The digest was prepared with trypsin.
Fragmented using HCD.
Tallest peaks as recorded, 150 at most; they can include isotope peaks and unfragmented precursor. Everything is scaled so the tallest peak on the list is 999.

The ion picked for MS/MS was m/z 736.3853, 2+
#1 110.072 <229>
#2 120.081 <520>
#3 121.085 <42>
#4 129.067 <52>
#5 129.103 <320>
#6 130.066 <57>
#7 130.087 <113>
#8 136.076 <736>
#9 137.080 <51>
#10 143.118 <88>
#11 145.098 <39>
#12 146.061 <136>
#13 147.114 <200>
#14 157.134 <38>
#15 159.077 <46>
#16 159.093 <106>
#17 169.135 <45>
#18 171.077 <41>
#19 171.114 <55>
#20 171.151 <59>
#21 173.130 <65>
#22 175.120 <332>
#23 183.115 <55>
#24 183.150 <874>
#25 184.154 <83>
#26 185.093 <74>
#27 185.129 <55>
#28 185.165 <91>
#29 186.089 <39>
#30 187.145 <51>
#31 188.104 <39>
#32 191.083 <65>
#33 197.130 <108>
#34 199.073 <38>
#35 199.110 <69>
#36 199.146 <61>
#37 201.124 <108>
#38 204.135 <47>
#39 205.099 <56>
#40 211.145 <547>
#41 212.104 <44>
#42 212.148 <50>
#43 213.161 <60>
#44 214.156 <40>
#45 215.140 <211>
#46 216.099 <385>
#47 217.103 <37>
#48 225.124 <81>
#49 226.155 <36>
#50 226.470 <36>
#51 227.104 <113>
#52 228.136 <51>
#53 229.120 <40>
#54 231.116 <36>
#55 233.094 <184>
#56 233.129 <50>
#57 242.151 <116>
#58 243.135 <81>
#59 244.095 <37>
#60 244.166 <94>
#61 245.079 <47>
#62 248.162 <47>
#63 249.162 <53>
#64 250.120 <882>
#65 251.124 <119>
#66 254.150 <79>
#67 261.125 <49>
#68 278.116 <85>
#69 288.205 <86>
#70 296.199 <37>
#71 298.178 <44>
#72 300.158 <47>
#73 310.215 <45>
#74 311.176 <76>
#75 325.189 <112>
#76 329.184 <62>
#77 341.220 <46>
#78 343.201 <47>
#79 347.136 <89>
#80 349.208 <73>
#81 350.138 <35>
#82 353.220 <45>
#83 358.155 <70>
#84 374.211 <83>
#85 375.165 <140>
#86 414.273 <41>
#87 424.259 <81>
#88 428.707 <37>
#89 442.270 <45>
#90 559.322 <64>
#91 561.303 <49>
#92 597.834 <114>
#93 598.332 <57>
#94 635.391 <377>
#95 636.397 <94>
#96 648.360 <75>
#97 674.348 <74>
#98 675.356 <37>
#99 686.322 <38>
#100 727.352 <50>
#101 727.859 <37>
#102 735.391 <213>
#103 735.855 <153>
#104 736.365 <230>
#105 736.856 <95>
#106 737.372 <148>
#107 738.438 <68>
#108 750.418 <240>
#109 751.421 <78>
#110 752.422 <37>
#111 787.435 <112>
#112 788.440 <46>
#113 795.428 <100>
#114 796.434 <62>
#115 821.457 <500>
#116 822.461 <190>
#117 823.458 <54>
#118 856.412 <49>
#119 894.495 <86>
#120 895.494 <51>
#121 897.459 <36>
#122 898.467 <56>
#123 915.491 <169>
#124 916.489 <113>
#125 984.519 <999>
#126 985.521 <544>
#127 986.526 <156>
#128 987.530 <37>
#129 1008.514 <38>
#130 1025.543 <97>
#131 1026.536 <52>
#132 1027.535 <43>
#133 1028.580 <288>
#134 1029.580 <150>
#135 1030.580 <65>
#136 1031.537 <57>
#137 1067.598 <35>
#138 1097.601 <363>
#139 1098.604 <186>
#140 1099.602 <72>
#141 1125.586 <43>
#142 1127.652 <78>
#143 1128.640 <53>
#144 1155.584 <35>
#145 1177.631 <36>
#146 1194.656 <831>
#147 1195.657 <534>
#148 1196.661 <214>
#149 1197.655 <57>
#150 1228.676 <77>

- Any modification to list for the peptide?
  No.

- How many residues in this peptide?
  A total of 12 residues.

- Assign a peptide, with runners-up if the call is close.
  NYPLYADSFILR
Confidence: 99%

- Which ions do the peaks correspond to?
  120.081 immonium F; 121.085 immonium F 13C; 136.076 immonium Y; 137.080 immonium Y 13C; 175.120 y1; 183.150 int PL-CO; 184.154 int PL-CO 13C; 211.145 int PL; 212.148 int PL 13C; 233.129 int YP-CO; 250.120 a2; 251.124 a2 13C; 261.125 int YP; 278.116 b2; 288.205 y2; 350.138 int YAD; 374.211 int YPL; 375.165 b3; 597.834 y10 2+; 598.332 y10 2+ 13C; 635.391 y5; 636.397 y5 13C; 750.418 y6; 751.421 y6 13C; 752.422 y6 13C2; 821.457 y7; 822.461 y7 13C; 823.458 y7 13C2; 984.519 y8; 985.521 y8 13C; 986.526 y8 13C2; 987.530 y8 13C3; 1097.601 y9; 1098.604 y9 13C; 1099.602 y9 13C2; 1177.631 y10-NH3; 1194.656 y10; 1195.657 y10 13C; 1196.661 y10 13C2; 1197.655 y10 13C3

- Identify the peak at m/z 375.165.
  m/z 375.165 is assigned as b3, that is, the first 3 residues (NYP), charge 1+.

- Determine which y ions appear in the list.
  y1, y2, y5, y6, y7, y8, y9 and y10.

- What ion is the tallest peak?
  m/z 984.519 is due to y8, that is, the last 8 residues (YADSFILR), charge 1+.

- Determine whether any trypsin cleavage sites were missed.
  No.